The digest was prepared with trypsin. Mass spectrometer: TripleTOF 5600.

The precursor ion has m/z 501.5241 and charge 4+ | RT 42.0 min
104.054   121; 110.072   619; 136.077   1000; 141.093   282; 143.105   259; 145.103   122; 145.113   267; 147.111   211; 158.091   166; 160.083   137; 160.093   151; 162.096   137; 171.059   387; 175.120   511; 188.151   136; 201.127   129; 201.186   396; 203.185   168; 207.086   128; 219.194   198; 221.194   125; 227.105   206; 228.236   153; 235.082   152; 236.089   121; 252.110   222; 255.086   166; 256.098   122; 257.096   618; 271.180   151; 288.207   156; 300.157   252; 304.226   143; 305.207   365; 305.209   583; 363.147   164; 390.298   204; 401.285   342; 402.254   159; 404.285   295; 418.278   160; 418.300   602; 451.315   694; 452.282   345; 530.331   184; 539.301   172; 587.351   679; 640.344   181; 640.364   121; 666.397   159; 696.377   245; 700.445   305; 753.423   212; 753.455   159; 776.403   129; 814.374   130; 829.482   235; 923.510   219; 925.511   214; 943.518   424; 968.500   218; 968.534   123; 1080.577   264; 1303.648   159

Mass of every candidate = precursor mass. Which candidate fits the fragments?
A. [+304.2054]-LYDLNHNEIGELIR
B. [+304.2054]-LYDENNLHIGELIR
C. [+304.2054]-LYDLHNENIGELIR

Candidate A: [+304.2054]-LYDLNHNEIGELIR.

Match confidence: confident, 99%
Identified fragments: 110.072 (immonium H), 136.077 (immonium Y), 158.091 (y1-17), 175.120 (y1), 252.110 (int NH), 271.180 (y2-17), 288.207 (y2), 300.157 (int EIG), 390.298 (a1), 401.285 (y3), 418.300 (b1), 530.331 (y4), 587.351 (y5), 696.377 (b3), 700.445 (y6), 829.482 (y7), 923.510 (b5), 925.511 (y8-18), 943.518 (y8), 1080.577 (y9), 1303.648 (b8)